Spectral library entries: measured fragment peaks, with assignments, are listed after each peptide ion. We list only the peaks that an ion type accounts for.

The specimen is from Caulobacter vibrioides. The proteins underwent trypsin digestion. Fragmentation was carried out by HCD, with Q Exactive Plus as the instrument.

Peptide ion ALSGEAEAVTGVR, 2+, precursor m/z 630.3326
102.0554 9 immonium E
117.0662 3 internal SG-CO
145.0607 15 internal SG
157.1335 100 a2
173.1284 2 internal LS-CO
175.1189 12 y1
183.0763 1 internal EA-H2O
185.1284 48 b2
187.0713 8 internal GE
201.0868 12 internal EA
201.1234 4 internal LS
254.1496 2 b3-H2O
256.0927 5 internal SGE-H2O
258.1084 5 internal GEA
272.1240 3 internal AEA
272.1600 9 b3
274.1030 18 internal SGE
274.1863 2 y2
311.1696 5 b4-H2O
314.1811 2 y3-NH3
329.1811 3 b4
331.2083 10 y3
345.1401 12 internal SGEA
387.1854 1 internal LSGE
415.2306 3 y4-NH3
430.2298 2 a5
432.2563 20 y4
440.2148 4 b5-H2O
458.2274 3 b5
511.2521 2 b6-H2O
529.2636 4 b6
531.3245 20 y5
602.3616 39 y6
621.3269 2 prec-H2O^2+
713.3925 2 y7-H2O
731.4037 40 y7
784.4302 1 y8-H2O
802.4411 54 y8
913.4726 2 y9-H2O
931.4830 12 y9
970.4968 2 y10-H2O
988.5051 29 y10
1057.5260 5 y11-H2O
1075.5366 68 y11
Conf.: secure, 99%

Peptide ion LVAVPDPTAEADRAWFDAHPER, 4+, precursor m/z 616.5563
171.1133 14 internal VA
175.1185 27 y1
185.0915 34 internal PD-CO
185.1647 93 a2
213.0866 49 internal PD
213.1596 96 b2
284.1968 81 b3
401.2124 14 y3
609.3074 45 y5
623.6259 38 y16^3+
735.8484 8 y12^2+
800.3640 10 y13^2+
835.8885 38 y14^2+
886.4111 36 y15^2+
934.9396 100 y16^2+
1040.9855 15 y18^2+
Conf.: secure, 99%